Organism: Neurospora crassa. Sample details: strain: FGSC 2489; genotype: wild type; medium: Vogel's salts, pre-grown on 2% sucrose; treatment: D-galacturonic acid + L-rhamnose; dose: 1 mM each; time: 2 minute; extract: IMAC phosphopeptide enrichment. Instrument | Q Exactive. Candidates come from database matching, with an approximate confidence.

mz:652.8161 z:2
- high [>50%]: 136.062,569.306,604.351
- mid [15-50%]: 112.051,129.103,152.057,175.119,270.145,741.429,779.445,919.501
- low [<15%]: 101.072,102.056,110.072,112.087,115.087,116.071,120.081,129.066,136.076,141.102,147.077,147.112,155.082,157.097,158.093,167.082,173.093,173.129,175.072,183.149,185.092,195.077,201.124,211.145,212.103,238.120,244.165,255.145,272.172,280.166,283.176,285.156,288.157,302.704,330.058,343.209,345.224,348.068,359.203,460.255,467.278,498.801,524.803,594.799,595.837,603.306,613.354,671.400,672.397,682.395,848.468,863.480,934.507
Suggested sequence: SSLAS[Phospho]PLPEAPR
Match confidence: very strong, 99%
Modifications: phosphorylation on S5
Elemental formula: C53H90N15O21P
Precursor error: +0.2 ppm
Intensity explained: 32%
Measured neutral mass: 1303.618 Da
Stretches of unproven order: A4-S5, P8-E9
Fragment assignments:
imm. E	102.056
imm. R-NH3	112.087
a(2)	147.077
y(1)-NH3	158.093
b(2)	175.072
y(1)	175.119
y(2)-NH3	255.145
b(3)-H2O	270.145
y(2)	272.172
b(3)	288.157
y(3)	343.209
y(9)-H3PO4++	460.255
y(5)	569.306
y(6)	682.395
y(7)	779.445
y(8)-H3PO4	848.468
y(9)-H3PO4	919.501